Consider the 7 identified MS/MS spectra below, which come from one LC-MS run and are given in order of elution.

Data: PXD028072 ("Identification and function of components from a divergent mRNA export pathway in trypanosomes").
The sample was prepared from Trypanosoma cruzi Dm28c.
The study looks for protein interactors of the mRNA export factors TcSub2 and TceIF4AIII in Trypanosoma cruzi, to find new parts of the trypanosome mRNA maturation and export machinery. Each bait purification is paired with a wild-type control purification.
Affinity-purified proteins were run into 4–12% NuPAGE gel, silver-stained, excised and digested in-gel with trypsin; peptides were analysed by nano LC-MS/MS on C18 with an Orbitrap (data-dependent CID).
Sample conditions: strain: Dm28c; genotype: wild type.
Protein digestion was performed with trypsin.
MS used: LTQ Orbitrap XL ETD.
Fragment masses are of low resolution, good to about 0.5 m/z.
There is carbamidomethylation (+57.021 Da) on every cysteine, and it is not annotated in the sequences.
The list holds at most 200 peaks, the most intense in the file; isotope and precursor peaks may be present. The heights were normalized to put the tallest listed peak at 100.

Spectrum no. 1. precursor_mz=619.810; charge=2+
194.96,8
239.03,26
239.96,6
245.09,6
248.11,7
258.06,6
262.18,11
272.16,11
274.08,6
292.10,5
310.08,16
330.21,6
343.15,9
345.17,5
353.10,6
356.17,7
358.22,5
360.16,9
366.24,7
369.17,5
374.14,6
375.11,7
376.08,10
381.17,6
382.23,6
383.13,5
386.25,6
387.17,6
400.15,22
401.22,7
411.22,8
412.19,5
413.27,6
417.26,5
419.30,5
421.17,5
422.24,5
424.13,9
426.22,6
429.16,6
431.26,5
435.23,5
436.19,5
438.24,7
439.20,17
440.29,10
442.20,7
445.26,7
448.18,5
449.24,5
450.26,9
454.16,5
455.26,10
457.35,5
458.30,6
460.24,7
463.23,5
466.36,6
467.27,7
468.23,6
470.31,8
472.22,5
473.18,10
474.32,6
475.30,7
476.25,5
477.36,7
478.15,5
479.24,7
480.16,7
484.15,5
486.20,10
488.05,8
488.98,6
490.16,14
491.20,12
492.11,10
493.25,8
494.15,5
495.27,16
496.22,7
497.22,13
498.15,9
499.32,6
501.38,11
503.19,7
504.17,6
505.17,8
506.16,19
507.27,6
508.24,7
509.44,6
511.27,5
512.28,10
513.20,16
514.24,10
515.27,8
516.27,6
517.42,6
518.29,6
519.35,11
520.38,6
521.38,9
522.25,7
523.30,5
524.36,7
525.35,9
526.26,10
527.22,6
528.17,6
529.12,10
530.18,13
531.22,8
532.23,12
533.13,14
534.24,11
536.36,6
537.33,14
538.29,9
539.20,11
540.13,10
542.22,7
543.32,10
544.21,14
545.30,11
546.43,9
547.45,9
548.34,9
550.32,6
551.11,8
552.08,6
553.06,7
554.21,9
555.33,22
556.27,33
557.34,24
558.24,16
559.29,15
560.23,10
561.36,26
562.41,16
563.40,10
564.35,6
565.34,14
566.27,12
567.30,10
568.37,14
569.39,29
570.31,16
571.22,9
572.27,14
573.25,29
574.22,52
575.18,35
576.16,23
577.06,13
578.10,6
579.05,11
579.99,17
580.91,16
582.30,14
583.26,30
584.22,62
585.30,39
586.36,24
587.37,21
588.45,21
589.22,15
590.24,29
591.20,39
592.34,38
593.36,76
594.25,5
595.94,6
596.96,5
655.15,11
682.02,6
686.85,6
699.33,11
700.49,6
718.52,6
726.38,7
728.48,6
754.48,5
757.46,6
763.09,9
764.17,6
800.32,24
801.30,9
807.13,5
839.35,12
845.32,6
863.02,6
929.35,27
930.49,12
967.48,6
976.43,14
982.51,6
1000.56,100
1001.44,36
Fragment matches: {"272.16": "y_2 +PR", "343.15": "y_3 +A", "400.15": "y_4 +G", "513.20": "y_5 +L", "584.22": "y_6 +A", "699.33": "y_7 +D", "800.32": "y_8 +T", "929.35": "y_9 +E", "1000.56": "y_10 +A", "239.03": "b_2 +TH", "310.08": "b_3 +A", "439.20": "b_4 +E", "540.13": "b_5 +T", "655.15": "b_6 +D", "839.35": "b_8 +AL", "292.10": "b_3-18", "421.17": "b_4-18", "401.22": "y_4 isotope", "700.49": "y_7 isotope", "801.30": "y_8 isotope", "930.49": "y_9 isotope", "1001.44": "y_10 isotope"}
Likeliest peptide: THAETDALGAPR
Reliability: 0.99
Other possibilities: none close

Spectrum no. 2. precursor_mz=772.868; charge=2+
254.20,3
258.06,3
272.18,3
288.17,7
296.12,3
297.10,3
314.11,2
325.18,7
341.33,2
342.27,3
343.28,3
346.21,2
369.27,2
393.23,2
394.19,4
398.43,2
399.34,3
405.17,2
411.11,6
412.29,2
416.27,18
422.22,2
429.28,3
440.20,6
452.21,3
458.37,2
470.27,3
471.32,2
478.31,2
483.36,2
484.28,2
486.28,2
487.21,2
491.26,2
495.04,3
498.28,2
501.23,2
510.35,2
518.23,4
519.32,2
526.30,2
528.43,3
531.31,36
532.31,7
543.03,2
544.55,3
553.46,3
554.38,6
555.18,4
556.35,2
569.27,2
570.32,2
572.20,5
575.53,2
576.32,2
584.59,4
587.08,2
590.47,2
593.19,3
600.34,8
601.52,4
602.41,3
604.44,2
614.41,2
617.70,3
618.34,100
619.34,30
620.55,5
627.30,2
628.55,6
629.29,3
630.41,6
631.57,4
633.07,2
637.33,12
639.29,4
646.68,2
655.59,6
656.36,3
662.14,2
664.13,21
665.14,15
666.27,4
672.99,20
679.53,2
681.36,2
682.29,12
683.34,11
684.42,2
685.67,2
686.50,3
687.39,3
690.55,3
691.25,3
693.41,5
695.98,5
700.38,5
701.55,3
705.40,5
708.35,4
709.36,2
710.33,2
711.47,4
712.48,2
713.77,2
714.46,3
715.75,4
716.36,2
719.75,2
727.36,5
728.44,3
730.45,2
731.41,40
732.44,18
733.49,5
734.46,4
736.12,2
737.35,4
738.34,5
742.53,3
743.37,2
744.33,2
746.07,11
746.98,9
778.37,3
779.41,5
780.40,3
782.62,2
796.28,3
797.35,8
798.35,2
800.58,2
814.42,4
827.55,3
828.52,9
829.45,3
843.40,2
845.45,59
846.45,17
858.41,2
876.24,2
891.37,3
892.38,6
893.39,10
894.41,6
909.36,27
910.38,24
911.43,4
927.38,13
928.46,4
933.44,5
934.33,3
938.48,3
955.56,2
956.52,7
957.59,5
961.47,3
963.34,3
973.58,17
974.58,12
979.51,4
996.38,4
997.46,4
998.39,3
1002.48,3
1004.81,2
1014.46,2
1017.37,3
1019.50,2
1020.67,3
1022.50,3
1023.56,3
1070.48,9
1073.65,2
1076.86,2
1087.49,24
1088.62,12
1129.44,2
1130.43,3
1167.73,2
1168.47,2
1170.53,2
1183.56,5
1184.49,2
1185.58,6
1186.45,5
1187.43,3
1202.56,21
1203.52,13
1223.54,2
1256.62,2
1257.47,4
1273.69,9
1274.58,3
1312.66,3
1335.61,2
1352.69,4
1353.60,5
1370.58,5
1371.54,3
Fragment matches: {"288.17": "y_2 +LR", "416.27": "y_3 +Q", "531.31": "y_4 +D", "618.34": "y_5 +S", "731.41": "y_6 +L", "845.45": "y_7 +N", "973.58": "y_8 +Q", "1087.49": "y_9 +N", "1202.56": "y_10 +D", "1273.69": "y_11 +A", "637.33": "y_11^2+", "672.99": "y_12^2+ +A", "272.18": "b_3 +EAA", "572.20": "b_6 +ADN", "700.38": "b_7 +Q", "814.42": "b_8 +N", "927.38": "b_9 +L", "1014.46": "b_10 +S", "1129.44": "b_11 +D", "1257.47": "b_12 +Q", "1370.58": "b_13 +L", "600.34": "y_5-18", "828.52": "y_7-17", "956.52": "y_8-17", "1070.48": "y_9-17", "1185.58": "y_10-17", "1256.62": "y_11-17", "254.20": "b_3-18", "325.18": "b_4-18", "440.20": "b_5-18", "682.29": "b_7-18", "796.28": "b_8-18", "797.35": "b_8-17", "909.36": "b_9-18", "997.46": "b_10-17", "1353.60": "b_13-17", "532.31": "y_4 isotope", "619.34": "y_5 isotope", "701.55": "b_7 isotope", "732.44": "y_6 isotope", "798.35": "b_8-17 isotope", "829.45": "y_7-17 isotope", "846.45": "y_7 isotope", "928.46": "b_9 isotope", "974.58": "y_8 isotope", "998.39": "b_10-17 isotope", "1088.62": "y_9 isotope", "1186.45": "y_10-17 isotope", "1203.52": "y_10 isotope", "1274.58": "y_11 isotope", "1371.54": "b_13 isotope"}
Likeliest peptide: EAAADNQNLSDQLR
Reliability: 0.99
Other possibilities: none close

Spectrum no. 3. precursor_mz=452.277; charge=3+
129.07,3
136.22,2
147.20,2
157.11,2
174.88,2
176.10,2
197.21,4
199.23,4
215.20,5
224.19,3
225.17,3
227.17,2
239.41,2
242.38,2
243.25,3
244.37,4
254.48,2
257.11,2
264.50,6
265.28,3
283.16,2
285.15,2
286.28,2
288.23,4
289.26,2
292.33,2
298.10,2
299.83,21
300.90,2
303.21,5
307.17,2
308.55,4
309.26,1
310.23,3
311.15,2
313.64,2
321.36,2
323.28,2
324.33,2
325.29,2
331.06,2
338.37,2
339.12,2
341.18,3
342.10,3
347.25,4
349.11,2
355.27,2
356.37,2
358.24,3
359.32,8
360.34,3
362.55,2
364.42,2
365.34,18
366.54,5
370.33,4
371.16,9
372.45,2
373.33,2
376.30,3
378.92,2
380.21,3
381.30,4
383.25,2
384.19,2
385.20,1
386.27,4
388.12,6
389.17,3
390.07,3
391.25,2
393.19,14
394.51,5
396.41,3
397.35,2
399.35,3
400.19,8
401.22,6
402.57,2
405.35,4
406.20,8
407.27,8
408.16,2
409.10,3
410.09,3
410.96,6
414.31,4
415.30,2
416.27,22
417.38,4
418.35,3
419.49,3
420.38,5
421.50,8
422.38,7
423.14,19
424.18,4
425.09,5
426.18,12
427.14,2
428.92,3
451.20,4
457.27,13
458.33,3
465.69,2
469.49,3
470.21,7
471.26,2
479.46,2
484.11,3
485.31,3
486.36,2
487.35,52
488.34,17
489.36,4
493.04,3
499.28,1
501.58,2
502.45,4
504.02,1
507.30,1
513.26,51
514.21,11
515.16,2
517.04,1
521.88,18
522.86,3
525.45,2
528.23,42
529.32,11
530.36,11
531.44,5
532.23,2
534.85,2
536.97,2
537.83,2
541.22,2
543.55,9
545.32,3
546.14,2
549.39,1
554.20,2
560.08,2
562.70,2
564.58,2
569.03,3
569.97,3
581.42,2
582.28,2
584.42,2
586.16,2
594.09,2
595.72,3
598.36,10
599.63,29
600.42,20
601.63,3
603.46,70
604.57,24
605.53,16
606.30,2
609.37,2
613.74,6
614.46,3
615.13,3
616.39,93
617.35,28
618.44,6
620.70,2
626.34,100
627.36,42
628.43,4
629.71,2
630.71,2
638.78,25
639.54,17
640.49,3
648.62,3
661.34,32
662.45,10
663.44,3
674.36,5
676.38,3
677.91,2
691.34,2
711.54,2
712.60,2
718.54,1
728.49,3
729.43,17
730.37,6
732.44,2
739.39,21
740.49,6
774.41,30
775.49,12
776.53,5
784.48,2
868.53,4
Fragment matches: {"303.21": "y_2 +RK", "416.27": "y_3 +I", "487.35": "y_4 +A", "616.39": "y_5 +E", "729.43": "y_6 +I", "365.34": "y_6^2+", "457.27": "y_8^2+ +AL", "371.16": "b_3 +RVD", "513.26": "b_5 +AA", "626.34": "b_6 +L", "739.39": "b_7 +I", "868.53": "b_8 +E", "598.36": "y_5-18", "417.38": "y_3 isotope", "488.34": "y_4 isotope", "514.21": "b_5 isotope", "617.35": "y_5 isotope", "627.36": "b_6 isotope", "730.37": "y_6 isotope", "740.49": "b_7 isotope"}
Likeliest peptide: RVDAALIEAIRK
Reliability: 0.99
Other possibilities: none close

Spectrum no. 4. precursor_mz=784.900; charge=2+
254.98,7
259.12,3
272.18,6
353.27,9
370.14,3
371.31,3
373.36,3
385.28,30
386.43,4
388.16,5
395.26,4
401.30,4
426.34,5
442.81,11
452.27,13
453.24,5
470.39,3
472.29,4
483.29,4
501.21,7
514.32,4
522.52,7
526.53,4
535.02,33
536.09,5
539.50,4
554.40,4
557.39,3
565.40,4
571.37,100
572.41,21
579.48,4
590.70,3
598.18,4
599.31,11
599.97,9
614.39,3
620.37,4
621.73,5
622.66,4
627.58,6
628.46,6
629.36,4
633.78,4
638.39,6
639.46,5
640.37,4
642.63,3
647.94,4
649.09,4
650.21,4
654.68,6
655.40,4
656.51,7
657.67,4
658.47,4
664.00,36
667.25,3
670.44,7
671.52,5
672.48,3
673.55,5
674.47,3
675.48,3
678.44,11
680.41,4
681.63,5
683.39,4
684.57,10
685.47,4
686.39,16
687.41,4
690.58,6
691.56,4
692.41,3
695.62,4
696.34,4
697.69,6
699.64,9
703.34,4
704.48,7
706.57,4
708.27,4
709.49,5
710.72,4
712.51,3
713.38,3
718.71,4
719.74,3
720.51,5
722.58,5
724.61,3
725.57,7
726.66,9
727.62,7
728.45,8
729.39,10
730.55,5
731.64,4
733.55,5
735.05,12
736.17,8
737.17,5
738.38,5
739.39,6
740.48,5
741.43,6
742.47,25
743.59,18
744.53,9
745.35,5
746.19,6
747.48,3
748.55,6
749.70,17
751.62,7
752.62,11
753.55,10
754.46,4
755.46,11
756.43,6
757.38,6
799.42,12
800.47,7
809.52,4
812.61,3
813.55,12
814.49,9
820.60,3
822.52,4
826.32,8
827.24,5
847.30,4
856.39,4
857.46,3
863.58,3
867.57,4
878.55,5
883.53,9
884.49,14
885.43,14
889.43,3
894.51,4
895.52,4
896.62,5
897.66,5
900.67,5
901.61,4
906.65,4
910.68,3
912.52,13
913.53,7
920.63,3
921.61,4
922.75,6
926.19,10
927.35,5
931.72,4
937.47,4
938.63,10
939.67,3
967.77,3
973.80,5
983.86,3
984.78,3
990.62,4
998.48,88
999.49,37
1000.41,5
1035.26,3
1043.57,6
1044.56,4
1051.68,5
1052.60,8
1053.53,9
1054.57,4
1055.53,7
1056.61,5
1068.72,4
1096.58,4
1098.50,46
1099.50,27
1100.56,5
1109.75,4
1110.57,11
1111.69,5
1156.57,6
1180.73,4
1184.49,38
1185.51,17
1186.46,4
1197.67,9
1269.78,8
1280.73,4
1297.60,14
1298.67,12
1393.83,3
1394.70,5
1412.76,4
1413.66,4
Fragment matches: {"272.18": "y_2 +PR", "385.28": "y_3 +I", "514.32": "y_4 +E", "571.37": "y_5 +G", "686.39": "y_6 +D", "799.42": "y_7 +I", "535.02": "y_9^2+ +LR", "1197.67": "y_10 +E", "599.31": "y_10^2+", "664.00": "y_11^2+ +E", "728.45": "y_12^2+ +E", "501.21": "b_4", "883.53": "b_7 +LRI", "998.48": "b_8 +D", "1055.53": "b_9 +G", "1184.49": "b_10 +E", "1297.60": "b_11 +I", "1394.70": "b_12 +P", "386.43": "y_3 isotope", "572.41": "y_5 isotope", "687.41": "y_6 isotope", "800.47": "y_7 isotope", "999.49": "b_8 isotope", "1056.61": "b_9 isotope", "1185.51": "b_10 isotope", "1298.67": "b_11 isotope"}
Likeliest peptide: (ac)-AEEELRIDGEIPR
Reliability: 0.99
Other possibilities: none close

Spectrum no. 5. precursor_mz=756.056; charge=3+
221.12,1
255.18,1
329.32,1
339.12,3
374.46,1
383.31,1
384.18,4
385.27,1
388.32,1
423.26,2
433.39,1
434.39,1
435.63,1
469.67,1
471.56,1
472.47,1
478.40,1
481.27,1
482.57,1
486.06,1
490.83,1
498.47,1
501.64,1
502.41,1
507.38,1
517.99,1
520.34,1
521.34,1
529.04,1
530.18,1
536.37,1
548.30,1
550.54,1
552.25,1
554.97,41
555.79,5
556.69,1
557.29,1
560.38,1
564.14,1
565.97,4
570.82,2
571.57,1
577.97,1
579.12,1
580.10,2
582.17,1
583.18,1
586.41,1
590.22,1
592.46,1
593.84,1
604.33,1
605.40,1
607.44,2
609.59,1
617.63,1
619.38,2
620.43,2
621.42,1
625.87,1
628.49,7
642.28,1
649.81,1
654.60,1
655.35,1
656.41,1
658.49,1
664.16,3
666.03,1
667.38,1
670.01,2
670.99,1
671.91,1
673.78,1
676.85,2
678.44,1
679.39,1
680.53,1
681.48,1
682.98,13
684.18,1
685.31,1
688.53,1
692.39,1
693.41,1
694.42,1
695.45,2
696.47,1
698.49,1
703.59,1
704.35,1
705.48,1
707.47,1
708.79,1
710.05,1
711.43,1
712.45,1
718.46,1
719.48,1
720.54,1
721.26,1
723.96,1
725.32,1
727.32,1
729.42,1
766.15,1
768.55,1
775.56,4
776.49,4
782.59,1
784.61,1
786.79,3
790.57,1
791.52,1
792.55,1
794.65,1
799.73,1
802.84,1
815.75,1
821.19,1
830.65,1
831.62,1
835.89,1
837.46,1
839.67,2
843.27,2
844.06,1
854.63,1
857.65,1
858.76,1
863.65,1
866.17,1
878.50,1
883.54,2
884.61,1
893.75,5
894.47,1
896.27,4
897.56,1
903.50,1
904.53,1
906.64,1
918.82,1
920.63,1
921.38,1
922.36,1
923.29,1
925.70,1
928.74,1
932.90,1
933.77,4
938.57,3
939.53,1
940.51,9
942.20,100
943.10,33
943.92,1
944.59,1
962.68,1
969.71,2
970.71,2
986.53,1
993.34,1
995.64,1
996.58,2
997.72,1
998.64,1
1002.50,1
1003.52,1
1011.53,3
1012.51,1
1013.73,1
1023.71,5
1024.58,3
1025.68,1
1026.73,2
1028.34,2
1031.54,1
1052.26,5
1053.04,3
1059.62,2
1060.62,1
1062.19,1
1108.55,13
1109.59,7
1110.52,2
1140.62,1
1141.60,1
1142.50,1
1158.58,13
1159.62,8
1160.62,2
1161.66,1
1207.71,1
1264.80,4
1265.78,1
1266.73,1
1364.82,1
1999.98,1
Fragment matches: {"940.51": "y_8", "1011.53": "y_9 +A", "1108.55": "y_10 +P", "554.97": "y_10^2+", "1264.80": "y_12 +GV", "893.75": "y_17^2+", "942.20": "y_18^2+ +P", "1023.71": "y_19^2+ +Y", "1052.26": "y_20^2+ +G", "384.18": "b_3 +YGY", "1158.58": "b_11", "580.10": "b_11^2+", "664.16": "b_13^2+ +PA", "619.38": "b_12-18^2+", "385.27": "b_3 isotope", "1012.51": "y_9 isotope", "1109.59": "y_10 isotope", "1159.62": "b_11 isotope", "1265.78": "y_12 isotope"}
Likeliest peptide: YGYPTLAHVGVPAGFEALFEK
Reliability: 0.99
Other possibilities: none close

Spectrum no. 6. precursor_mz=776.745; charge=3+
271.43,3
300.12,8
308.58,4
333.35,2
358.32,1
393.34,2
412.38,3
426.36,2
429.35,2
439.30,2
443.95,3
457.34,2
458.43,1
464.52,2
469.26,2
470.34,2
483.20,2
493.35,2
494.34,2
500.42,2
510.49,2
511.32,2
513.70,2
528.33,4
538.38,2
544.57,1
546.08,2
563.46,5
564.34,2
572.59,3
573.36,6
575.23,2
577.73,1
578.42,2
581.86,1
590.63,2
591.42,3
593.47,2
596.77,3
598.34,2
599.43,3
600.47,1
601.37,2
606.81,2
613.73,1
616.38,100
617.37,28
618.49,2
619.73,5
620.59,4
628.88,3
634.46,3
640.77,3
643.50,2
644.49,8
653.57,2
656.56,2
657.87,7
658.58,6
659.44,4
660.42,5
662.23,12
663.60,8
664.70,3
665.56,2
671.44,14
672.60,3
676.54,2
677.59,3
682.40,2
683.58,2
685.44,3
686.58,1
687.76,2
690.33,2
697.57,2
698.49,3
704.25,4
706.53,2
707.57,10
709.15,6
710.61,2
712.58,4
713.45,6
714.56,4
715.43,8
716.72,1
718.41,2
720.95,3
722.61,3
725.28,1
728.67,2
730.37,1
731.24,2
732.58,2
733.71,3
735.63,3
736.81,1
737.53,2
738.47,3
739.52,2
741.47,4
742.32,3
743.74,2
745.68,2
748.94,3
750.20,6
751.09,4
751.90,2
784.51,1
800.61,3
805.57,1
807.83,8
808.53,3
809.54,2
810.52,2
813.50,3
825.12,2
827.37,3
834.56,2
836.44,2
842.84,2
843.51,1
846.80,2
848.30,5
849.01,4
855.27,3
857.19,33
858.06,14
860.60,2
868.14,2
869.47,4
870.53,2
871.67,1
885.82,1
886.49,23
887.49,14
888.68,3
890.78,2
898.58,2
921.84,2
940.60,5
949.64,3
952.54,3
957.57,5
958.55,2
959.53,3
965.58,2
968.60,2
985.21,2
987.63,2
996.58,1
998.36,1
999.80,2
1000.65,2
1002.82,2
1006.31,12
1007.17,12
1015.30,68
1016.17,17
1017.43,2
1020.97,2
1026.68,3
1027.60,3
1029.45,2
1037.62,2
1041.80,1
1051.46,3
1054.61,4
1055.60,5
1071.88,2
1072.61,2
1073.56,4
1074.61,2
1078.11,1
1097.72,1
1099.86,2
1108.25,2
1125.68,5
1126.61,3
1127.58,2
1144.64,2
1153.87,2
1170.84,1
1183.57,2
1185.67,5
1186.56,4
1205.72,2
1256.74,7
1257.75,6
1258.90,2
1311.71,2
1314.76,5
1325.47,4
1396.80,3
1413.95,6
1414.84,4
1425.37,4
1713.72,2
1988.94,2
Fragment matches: {"333.35": "y_3 +SAR", "616.38": "y_6 +PAD", "715.43": "y_7 +V", "886.49": "y_9 +NG", "685.44": "y_14^2+", "1015.30": "y_20^2+", "300.12": "b_3 +DAL", "860.60": "b_8", "959.53": "b_9 +V", "1185.67": "b_11 +LI", "857.19": "b_17^2+", "598.34": "y_6-18", "869.47": "y_9-17", "1006.31": "y_20-18^2+", "617.37": "y_6 isotope", "870.53": "y_9-17 isotope", "887.49": "y_9 isotope", "1186.56": "b_11 isotope"}
Likeliest peptide: DALPYVNSVLIASVNGVPADSAR
Reliability: 0.90
Other possibilities: none close

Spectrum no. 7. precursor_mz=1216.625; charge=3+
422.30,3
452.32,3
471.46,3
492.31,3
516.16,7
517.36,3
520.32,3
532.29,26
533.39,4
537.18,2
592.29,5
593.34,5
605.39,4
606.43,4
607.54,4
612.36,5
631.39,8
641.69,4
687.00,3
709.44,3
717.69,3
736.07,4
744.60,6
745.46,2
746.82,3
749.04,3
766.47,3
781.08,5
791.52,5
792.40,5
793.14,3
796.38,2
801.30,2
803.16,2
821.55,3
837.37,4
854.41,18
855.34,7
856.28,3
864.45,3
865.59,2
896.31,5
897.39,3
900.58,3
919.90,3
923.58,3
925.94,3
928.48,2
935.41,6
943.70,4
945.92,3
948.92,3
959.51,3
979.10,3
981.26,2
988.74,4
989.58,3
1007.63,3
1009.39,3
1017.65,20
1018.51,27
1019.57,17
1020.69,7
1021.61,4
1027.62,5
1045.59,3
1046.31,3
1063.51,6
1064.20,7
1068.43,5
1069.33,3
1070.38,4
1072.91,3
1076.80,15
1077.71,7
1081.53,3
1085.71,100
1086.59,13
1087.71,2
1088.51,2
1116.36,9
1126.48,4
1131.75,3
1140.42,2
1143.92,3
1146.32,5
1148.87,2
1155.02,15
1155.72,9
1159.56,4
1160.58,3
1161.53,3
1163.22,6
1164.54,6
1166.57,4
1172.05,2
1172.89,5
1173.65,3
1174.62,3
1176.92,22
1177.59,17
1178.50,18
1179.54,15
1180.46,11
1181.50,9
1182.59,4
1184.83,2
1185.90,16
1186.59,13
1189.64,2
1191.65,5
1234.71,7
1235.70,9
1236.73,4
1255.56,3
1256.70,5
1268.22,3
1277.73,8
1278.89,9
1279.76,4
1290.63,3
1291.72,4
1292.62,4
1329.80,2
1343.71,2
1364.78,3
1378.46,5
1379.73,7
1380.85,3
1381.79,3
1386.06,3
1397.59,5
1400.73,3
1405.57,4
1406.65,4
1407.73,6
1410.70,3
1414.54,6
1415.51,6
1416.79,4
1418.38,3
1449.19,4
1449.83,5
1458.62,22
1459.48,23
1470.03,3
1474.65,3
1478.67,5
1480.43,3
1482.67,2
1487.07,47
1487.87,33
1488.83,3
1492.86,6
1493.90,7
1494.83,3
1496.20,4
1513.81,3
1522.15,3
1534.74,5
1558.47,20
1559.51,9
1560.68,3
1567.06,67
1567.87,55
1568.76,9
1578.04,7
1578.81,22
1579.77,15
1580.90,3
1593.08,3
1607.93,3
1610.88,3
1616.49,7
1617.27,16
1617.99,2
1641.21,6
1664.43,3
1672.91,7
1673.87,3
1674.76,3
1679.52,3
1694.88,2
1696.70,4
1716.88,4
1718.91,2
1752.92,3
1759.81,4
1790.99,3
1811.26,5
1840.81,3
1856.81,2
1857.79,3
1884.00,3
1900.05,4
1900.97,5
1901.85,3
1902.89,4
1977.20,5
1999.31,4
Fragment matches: {"923.58": "y_8", "1277.73": "y_11 +PQE", "1492.86": "y_13 +NT", "1718.91": "y_15 +LL", "1116.36": "y_21^2+", "1458.62": "y_27^2+", "1487.07": "y_28^2+ +G", "1567.06": "y_29^2+ +C", "1185.90": "b_23^2+"}
Likeliest peptide: VGM(ox)LVCGPCTVVQAALGEALLNTPQEHLDQIVAK
Reliability: 0.90
Other possibilities: none close